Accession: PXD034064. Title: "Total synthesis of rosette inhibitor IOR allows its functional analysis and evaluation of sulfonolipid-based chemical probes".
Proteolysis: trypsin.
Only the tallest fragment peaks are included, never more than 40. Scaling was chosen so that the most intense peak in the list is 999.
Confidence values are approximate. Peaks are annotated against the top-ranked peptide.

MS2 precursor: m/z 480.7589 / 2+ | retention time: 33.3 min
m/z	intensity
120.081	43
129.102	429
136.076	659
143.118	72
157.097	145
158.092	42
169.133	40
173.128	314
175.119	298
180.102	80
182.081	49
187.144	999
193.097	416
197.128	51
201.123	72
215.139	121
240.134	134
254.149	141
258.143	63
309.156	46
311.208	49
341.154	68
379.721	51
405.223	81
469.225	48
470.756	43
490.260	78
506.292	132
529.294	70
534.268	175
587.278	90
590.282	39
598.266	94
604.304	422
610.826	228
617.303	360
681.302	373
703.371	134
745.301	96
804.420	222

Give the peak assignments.
175.119 y1
490.260 y4
604.304 y5
703.371 y6
804.420 y7
157.097 b2
258.143 b3
158.092 y1-NH3
587.278 y5-NH3
240.134 b3-H2O
129.102 a2

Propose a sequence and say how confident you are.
{"GVTVNSLDR": 0.99}

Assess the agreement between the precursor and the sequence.
The calculated m/z equals 480.7591; accordingly, the error equals -0.4 ppm.

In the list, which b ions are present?
b2 and b3.